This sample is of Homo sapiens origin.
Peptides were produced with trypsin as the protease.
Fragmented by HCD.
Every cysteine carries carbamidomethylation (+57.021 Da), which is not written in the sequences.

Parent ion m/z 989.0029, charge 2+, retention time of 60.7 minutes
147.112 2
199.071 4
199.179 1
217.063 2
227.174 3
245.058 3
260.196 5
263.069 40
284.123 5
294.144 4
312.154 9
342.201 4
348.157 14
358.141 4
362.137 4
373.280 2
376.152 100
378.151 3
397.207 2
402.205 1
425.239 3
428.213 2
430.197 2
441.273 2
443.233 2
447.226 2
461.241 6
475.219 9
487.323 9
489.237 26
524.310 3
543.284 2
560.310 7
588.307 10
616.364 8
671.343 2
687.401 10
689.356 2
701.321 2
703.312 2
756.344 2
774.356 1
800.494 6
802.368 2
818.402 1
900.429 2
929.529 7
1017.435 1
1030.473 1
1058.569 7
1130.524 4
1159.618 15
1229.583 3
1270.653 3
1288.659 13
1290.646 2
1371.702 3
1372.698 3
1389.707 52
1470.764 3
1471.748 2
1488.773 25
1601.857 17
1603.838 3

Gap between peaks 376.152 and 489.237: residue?
The peaks are 113.085 apart, matching leucine or isoleucine (L/I) with residue mass 113.084.

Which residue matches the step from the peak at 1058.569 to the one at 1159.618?
Taking the difference yields 101.049, in agreement with threonine (T), residue mass 101.048.

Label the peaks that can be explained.
| m/z | ion |
|---|---|
| 147.112 | y1 |
| 260.196 | y2 |
| 373.280 | y3 |
| 487.323 | y4 |
| 616.364 | y5 |
| 687.401 | y6 |
| 929.529 | y8 |
| 1058.569 | y9 |
| 1159.618 | y10 |
| 1288.659 | y11 |
| 1389.707 | y12 |
| 1488.773 | y13 |
| 1601.857 | y14 |
| 263.069 | b2 |
| 376.152 | b3 |
| 489.237 | b4 |
| 588.307 | b5 |
| 689.356 | b6 |
| 1270.653 | y11-H2O |
| 1371.702 | y12-H2O |
| 1470.764 | y13-H2O |
| 1471.748 | y13-NH3 |
| 199.071 | b2-CH4SO |
| 245.058 | b2-H2O |
| 312.154 | b3-CH4SO |
| 358.141 | b3-H2O |
| 425.239 | b4-CH4SO |
| 524.310 | b5-CH4SO |
| 671.343 | b6-H2O |
| 1030.473 | b9-H2O |
| 348.157 | a3 |
| 461.241 | a4 |
| 560.310 | a5 |
| 199.179 | internal-IL-CO |
| 227.174 | internal-IL |
| 342.201 | internal-DIL |
| 428.213 | internal-LAEN |
| 441.273 | internal-DILV |
| 1372.698 | y12-H2O isotope |

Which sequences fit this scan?
M[Oxidation]DILVTETEELAENILK - firm, 99%

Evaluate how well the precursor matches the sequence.
Referenced to the computed m/z of 989.0085, the error is -5.6 ppm.

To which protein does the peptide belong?
HAUS augmin-like complex subunit 2 (HAUS2, Q9NVX0), residues 173 to 189.

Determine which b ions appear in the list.
b2, b3, b4, b5 and b6.

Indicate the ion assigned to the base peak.
m/z: 376.152 | Ion: b3 | Description: the first 3 residues (MDI), charge 1+